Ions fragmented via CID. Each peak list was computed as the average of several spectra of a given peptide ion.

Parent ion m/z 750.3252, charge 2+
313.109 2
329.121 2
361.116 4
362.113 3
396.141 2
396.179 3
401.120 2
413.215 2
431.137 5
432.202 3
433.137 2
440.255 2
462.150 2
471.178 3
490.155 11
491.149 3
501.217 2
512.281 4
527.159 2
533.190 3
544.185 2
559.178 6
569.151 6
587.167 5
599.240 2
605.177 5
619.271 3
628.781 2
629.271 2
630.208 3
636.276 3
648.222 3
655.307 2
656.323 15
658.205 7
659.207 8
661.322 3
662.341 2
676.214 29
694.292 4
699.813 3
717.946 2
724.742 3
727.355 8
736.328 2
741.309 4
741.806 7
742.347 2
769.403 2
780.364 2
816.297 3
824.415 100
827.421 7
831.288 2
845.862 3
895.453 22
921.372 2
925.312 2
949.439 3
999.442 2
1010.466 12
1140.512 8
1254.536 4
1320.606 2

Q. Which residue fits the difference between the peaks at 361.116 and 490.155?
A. A residue mass of 129.043, that of glutamate (E), matches the observed gap of 129.039.

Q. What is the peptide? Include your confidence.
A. GGMDEDAPAGSGGPGPK (almost certain)

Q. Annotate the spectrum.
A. 824.415 is y10, 676.214 is b7, 895.453 is y11, 656.323 is y8, 1010.466 is y12, 490.155 is b5, 727.355 is y9, 741.806 is precursor-NH3++, 658.205 is b7-H2O, 587.167 is b6-H2O, 431.137 is int. DEDA, 605.177 is b6, 512.281 is y6, 1254.536 is y14, 741.309 is precursor-H2O++, 361.116 is b4, 619.271 is y14-NH3++, 648.222 is a7, 433.137 is int. GMDE

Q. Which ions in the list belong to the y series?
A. y6, y8, y9, y10, y11, y12 and y14.

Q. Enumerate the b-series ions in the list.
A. b4, b5, b6 and b7.